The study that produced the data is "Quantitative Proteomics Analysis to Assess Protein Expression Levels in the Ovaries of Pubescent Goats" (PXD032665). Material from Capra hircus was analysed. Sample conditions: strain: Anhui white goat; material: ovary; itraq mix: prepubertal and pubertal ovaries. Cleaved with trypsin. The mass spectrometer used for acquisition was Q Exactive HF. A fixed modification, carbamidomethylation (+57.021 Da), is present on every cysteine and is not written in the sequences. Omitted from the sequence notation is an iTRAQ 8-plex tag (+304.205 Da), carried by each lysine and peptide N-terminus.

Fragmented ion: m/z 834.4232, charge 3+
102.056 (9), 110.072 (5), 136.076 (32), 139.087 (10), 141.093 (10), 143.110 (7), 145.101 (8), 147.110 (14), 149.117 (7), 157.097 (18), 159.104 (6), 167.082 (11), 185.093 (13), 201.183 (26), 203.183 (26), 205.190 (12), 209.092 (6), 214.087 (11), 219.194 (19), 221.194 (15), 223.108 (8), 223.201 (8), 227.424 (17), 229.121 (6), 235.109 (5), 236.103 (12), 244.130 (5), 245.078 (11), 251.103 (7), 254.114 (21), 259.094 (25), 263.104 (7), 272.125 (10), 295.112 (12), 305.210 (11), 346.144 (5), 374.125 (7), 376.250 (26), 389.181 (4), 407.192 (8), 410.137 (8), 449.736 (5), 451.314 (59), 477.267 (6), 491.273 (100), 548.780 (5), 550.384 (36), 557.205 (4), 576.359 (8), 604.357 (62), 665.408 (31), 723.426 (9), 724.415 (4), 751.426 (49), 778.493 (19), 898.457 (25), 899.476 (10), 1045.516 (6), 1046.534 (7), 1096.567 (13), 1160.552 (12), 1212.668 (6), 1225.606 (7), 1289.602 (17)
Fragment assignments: 102.056 immonium E | 136.076 immonium Y | 223.108 int(SY-CO) | 251.103 int(SY) | 305.210 cleaved tag | 376.250 b1 | 410.137 int(M[+15.9949]FD) | 451.314 y1 | 491.273 b2 | 550.384 y2 | 557.205 int(FM[+15.9949]FD) | 576.359 a3 | 604.357 b3 | 665.408 y3 | 723.426 a4 | 751.426 b4 | 778.493 y4 | 898.457 b5 | 1045.516 b6 | 1160.552 b7 | 1212.668 y8 | 1289.602 b8
Assignment: ADIFM[+15.9949]FDEPSSYLDVK
Confidence: 0.99
PTMs: oxidation on M5 | Intensity explained: 55% | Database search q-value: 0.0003 | Precursor neutral mass: 2500.248 Da | Residues whose order the peaks leave open: P9-Y12